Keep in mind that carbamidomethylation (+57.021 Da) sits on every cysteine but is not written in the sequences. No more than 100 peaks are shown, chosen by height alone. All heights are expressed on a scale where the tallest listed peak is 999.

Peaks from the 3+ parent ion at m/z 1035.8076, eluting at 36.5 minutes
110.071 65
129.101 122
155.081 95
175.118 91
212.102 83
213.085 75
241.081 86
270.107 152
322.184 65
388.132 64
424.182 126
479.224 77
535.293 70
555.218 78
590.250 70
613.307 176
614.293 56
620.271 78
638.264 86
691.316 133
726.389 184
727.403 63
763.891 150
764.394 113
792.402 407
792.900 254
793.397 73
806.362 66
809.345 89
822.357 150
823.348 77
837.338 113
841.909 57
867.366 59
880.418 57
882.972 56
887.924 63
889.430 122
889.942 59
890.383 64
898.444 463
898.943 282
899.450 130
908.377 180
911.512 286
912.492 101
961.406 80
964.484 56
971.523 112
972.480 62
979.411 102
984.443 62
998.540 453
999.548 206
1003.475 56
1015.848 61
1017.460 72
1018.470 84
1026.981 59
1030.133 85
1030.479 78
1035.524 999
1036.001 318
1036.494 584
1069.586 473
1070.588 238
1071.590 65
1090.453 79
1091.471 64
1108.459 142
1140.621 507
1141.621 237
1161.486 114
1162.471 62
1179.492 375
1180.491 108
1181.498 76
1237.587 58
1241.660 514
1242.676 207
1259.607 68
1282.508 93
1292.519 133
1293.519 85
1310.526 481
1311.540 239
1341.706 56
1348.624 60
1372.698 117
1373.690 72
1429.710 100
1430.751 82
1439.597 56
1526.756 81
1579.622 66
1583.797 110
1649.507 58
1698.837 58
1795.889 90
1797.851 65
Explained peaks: immonium H (110.07), GP internal (155.08), y1 (175.12), PN internal (212.10), PD internal (213.09), b2-H2O (241.08), PDG internal (270.11), y2 (322.18), b3 (388.13), PDGPG internal (424.18), y9++ (535.29), PDGPGM internal (555.22), b11++ (590.25), y4 (613.31), y5 (726.39), y14++ (763.89), y14++ iso1 (764.39), y15++ (792.40), y15++ iso1 (792.90), y15++ iso2 (793.40), a7 (809.35), b7 (837.34), b17++ (867.37), y17-H2O++ (889.43), y17-NH3++ (889.94), y17++ (898.44), y17++ iso1 (898.94), y17++ iso2 (899.45), b8 (908.38), y7 (911.51), b9-H2O (961.41), b9 (979.41), y8 (998.54), y8 iso1 (999.55), p-NH3+++ (1030.13), y9 (1069.59), y9 iso1 (1070.59), y9 iso2 (1071.59), b10-H2O (1090.45), b10 (1108.46), y10 (1140.62), y10 iso1 (1141.62), b11-H2O (1161.49), b11-NH3 (1162.47), b11 (1179.49), b11 iso1 (1180.49), b11 iso2 (1181.50), y11 (1241.66), b12-H2O (1292.52), b12-H2O iso1 (1293.52), b12 (1310.53), b12 iso1 (1311.54), y12 (1372.70), y12 iso1 (1373.69), y13 (1429.71), y14 (1526.76), b15 (1579.62), y15 (1583.80), y16 (1698.84), y17 (1795.89)
First choice: EEETPNHAAEAMPDGPGMTAASGKLYQFR
Confidence: firm
Other possibilities: -
Modified residues: none | Molecular formula: C132H201N37O46S2 | Calculated monoisotopic mass: 3104.3968 Da | Bonds covered: 21 of 28 | Observed mass: 3104.401 Da | Order not shown by the fragments: T4-H7, G23-K24, Y26-Q27

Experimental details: Sample details: run type: standard. Method used for fragmentation: HCD. Material: synthetic peptides.